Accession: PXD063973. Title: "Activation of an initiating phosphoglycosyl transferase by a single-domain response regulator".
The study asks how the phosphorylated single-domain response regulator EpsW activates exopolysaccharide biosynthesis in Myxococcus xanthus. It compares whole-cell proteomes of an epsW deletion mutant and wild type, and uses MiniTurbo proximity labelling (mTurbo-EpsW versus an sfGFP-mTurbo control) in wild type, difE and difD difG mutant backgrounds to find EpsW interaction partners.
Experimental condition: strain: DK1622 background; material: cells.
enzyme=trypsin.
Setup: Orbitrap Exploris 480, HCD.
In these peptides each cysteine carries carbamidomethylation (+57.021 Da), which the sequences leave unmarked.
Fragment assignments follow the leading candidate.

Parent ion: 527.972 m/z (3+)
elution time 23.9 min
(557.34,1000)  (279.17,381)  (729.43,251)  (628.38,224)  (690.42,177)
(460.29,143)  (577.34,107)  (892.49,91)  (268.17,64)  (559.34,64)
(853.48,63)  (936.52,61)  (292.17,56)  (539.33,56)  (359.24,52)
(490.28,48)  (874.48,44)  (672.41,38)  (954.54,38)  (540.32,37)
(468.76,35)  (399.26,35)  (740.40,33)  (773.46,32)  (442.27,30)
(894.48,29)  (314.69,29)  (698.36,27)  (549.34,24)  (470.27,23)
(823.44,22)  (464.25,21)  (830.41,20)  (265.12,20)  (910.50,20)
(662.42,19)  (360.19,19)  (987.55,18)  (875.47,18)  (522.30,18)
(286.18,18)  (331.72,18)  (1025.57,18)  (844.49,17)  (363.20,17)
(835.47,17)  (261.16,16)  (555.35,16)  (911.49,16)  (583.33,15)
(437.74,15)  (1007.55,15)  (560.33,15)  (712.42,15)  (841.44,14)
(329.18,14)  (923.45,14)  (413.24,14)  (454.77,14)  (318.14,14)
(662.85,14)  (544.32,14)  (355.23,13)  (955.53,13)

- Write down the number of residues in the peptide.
  14 residues in total.

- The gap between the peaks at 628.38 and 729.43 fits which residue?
  Gap 101.05: threonine (T), residue mass 101.05.

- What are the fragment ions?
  {"int. YT": 265.12, "int. ATI-H2O": 268.17, "y5(2+)": 279.17, "int. ATI": 286.18, "b2": 292.17, "y6(2+)": 314.69, "y3": 359.24, "b3": 363.20, "int. ATIL": 399.26, "y8-H2O(2+)": 437.74, "y4": 460.29, "b4": 464.25, "b8-H2O(2+)": 468.76, "y5-H2O": 539.33, "y5-NH3": 540.32, "a5": 549.34, "y5": 557.34, "b5": 577.34, "y6": 628.38, "a6": 662.42, "b6-H2O": 672.41, "b6": 690.42, "y7": 729.43, "b7-H2O": 835.47, "b7": 853.48, "y8-H2O": 874.48, "y8": 892.49, "b8-H2O": 936.52, "b8": 954.54, "y9-H2O": 987.55, "b9-H2O": 1007.55, "b9": 1025.57}

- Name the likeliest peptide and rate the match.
  YKATILYTAPTAIR
Conf.: 99%

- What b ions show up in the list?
  b2, b3, b4, b5, b6, b7, b8 and b9.